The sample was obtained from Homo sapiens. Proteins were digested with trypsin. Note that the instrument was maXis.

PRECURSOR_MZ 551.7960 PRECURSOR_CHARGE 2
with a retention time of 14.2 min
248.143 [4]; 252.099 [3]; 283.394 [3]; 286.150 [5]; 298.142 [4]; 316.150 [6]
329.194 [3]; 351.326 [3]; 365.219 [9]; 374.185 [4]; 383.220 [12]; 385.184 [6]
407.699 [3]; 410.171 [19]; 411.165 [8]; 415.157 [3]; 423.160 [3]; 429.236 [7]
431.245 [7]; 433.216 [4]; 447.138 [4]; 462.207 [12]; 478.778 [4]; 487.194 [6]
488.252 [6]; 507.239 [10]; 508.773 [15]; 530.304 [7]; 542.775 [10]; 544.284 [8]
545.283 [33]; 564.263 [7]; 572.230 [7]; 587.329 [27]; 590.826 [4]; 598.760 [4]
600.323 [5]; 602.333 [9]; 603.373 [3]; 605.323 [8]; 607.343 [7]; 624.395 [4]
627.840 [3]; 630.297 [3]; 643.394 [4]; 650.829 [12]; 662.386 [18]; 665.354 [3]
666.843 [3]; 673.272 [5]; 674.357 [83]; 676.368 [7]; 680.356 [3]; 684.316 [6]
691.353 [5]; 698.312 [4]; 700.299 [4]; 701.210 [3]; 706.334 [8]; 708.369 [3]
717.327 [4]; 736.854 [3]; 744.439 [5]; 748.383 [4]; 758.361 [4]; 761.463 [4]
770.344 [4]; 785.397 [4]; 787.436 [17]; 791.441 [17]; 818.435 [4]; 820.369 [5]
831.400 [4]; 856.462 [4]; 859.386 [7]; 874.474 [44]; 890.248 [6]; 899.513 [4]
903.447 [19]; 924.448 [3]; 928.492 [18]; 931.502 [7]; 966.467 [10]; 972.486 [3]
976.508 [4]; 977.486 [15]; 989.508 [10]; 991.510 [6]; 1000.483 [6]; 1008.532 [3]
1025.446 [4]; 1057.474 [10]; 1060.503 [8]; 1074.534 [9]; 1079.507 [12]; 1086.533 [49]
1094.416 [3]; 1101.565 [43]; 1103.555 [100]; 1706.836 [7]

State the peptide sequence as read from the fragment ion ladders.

Converting the precursor at m/z 551.7960 (2+) to neutral mass gives 1101.577 Da.

y fragments, read from the C-terminus, starting with one water and one proton (19.018):
y? 530.304: +511.286 = a gap, not read here
y? 587.329: +57.025 = G
y? 674.357: +87.028 = S
y? 787.436: +113.079 = L/I
y? 874.474: +87.038 = S
y? 989.508: +115.034 = D
From the final y ion to the full peptide (MH+): 113.08 = L/I

b ions, from the N-terminus, starting at a proton (1.007):
b? 316.150: +315.143 = a gap, not read here
b? 429.236: +113.086 = L/I
b? 928.492: +499.256 = a gap, not read here
What is left from the last b ion to MH+ less water: 156.08 = R

Joining the ladders at b 928.492 and y 530.304: 355.20 = a gap, not read here

The steps fix LDSLSG[355.20 Da]R, where a mass stands for residues that they leave open. Each L may be isoleucine.

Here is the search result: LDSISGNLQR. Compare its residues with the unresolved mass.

NLQ accounts for the 355.20 gap (calc. 355.186).
The whole peptide comes to 1101.578 Da, against 1101.577 measured.

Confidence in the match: 0.99
Peak annotations: y2-NH3 (286.150); b3-H2O (298.142); b3 (316.150); b4 (429.236); y4 (530.304); y5 (587.329); y6 (674.357); y7 (787.436); y8-H2O (856.462); y8 (874.474); b9 (928.492); y9-NH3 (972.486); y9 (989.508)